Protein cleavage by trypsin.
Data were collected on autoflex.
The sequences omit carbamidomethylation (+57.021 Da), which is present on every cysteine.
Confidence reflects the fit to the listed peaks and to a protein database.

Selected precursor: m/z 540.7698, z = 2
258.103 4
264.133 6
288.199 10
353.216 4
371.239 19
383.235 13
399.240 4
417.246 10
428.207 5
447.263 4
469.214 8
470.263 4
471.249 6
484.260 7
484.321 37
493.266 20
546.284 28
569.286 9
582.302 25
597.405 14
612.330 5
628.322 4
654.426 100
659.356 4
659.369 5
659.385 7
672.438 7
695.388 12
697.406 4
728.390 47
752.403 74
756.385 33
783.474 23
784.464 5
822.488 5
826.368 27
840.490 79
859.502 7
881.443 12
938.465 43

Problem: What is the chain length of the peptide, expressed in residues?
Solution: 10 amino acid residues.

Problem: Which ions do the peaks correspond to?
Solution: 288.20: y2; 469.21: y3; 582.30: y4; 695.39: y5; 752.40: y6; 881.44: y7; 938.47: y8; 612.33: b7; 371.24: y3-H3PO4; 484.32: y4-H3PO4; 597.41: y5-H3PO4; 654.43: y6-H3PO4; 783.47: y7-H3PO4; 840.49: y8-H3PO4

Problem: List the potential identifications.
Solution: {"AAGEGLLT[+79.9663]LR": "very strong"}

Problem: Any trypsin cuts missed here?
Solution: The peptide contains none.